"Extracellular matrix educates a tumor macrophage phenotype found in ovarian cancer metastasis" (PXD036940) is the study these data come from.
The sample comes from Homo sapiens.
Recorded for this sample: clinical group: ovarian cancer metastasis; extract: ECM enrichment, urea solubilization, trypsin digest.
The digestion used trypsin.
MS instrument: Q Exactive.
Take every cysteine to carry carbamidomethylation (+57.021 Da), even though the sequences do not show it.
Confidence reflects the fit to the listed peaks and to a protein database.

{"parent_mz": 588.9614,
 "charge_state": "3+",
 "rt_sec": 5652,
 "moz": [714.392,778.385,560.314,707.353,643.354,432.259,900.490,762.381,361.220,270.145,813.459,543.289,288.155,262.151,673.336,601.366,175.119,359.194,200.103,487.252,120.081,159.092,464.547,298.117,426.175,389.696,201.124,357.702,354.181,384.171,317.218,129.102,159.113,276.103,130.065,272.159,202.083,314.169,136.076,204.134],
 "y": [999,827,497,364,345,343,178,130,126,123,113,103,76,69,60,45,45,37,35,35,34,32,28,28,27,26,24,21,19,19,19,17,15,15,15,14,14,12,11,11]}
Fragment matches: 159.092 = immonium W | 175.119 = y1 | 200.103 = internal AQ | 201.124 = internal SL | 262.151 = y2 | 270.145 = b3-H2O | 272.159 = internal SLA | 276.103 = internal M[+15.9949]Q | 288.155 = b3 | 354.181 = y6 2+ | 357.702 = y7-CH4SO 2+ | 359.194 = b4 | 361.220 = y3 | 389.696 = y7 2+ | 432.259 = y4 | 487.252 = b5 | 543.289 = y5-NH3 | 560.314 = y5 | 643.354 = y6-CH4SO | 673.336 = b6 | 707.353 = y6 | 714.392 = y7-CH4SO | 778.385 = y7 | 813.459 = y8-CH4SO | 900.490 = y9-CH4SO
Call: SSLAQWGASVAM[+15.9949]QAVSR
Confidence: 99%
Other possibilities: n/a
Modifications: oxidation on M12
Theoretical neutral mass: 1763.8625 Da
Matched intensity: 91%
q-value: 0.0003
Species: Homo sapiens
Termini: one end was not made by the enzyme
Residues whose order the peaks leave open: S1-L3, G7-V10